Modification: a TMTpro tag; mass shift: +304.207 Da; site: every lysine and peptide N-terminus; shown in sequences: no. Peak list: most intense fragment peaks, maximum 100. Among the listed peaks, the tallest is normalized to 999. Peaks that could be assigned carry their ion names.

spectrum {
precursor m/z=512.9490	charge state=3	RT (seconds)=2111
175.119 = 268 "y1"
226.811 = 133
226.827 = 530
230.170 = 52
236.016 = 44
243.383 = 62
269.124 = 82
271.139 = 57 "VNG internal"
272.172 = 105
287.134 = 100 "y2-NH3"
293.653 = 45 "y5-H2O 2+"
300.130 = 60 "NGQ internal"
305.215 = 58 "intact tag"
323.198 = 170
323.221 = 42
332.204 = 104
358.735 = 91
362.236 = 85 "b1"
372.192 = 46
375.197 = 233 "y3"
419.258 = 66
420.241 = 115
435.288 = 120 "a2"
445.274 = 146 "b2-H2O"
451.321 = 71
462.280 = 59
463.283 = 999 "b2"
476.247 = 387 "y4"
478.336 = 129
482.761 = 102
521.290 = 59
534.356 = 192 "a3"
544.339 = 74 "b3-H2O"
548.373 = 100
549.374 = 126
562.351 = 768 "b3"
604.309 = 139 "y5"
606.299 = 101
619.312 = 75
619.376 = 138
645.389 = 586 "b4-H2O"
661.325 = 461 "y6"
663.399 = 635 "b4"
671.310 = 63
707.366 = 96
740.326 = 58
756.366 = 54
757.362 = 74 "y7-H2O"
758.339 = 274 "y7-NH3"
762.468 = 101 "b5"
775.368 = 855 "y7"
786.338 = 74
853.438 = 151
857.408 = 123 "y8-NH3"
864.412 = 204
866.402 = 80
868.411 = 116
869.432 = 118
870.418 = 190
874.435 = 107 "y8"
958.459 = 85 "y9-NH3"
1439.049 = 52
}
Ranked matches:
* GTVTVNGQTAER (prob. 99%)
Share of listed intensity explained: 65%; Bond coverage: 10 of 11; Protein match: Putative pirin-related protein (Bd0309, Q6MQZ2); Position in protein: 201-212; Stretches of unproven order: A10-E11

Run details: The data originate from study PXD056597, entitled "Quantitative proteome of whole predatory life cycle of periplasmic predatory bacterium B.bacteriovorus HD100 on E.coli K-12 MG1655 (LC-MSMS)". The biological material was derived from Bdellovibrio bacteriovorus HD100. Conditions of this sample: strain: HD100 and K-12 MG1655; material: cell pellet; genotype: wild type; medium: Ca/HEPES buffer. Proteins were cut into peptides with trypsin. These spectra were measured on Orbitrap Fusion Lumos.